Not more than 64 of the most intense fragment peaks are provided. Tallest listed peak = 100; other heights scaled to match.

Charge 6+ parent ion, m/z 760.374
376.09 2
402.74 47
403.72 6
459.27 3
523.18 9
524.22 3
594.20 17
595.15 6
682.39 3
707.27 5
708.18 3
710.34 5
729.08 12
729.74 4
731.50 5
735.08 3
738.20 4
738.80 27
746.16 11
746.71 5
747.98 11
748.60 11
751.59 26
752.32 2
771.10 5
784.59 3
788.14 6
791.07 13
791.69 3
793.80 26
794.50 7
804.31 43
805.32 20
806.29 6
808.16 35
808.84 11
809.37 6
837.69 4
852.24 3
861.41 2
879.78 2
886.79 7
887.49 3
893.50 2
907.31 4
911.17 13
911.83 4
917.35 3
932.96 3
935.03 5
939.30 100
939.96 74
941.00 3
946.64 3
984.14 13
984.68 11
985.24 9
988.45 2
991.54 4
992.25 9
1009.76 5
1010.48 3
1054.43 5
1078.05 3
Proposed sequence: LDPLRGHYFLFDCPGQVELCTHHGALRSIFSQMAQWDLR [uncertain]
Observed mass: 4556.200 Da
Fragment annotation:
939.96 → y16(2+)

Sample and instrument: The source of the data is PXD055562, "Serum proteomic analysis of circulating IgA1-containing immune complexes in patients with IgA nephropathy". Derived from Homo sapiens. Proteins were digested with trypsin. Spectrometer: LTQ Orbitrap Velos. The fragment scans are low resolution (about ±0.5 m/z).